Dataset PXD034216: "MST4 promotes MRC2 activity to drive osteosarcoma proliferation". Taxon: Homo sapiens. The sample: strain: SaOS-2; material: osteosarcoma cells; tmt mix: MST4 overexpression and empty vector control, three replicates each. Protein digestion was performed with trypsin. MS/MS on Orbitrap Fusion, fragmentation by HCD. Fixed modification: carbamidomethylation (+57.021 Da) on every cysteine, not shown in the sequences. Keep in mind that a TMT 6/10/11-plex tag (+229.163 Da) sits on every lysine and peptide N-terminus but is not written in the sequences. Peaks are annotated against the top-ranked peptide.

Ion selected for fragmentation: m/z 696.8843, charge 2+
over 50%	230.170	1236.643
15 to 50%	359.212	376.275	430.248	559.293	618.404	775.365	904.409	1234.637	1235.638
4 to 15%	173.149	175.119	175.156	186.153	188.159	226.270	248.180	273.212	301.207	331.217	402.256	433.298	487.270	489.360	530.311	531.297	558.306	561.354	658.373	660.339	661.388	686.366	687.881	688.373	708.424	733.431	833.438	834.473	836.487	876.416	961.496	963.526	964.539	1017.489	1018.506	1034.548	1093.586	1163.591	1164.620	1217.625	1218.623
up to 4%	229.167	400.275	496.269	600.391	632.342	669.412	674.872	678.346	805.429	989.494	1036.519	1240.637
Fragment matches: [(376.275, "y1"), (489.360, "y2"), (618.404, "y3"), (733.431, "y4"), (834.473, "y5"), (963.526, "y6"), (1034.548, "y7"), (359.212, "b1"), (430.248, "b2"), (559.293, "b3"), (660.339, "b4"), (775.365, "b5"), (904.409, "b6"), (1017.489, "b7"), (600.391, "y3-H2O"), (331.217, "a1"), (402.256, "a2"), (531.297, "a3"), (632.342, "a4"), (876.416, "a6"), (989.494, "a7"), (687.881, "prec-H2O++"), (688.373, "prec-NH3++"), (230.170, "cleaved tag")]
ID: EAETDEIK [near certain]
Formula: C54[13C]8H103N11[15N]2O22
Calculated mass: 1391.7550 Da
Explained intensity: 52%
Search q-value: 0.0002
Protein's organism: Homo sapiens
Precursor neutral mass: 1391.754 Da
Order taken from the database: none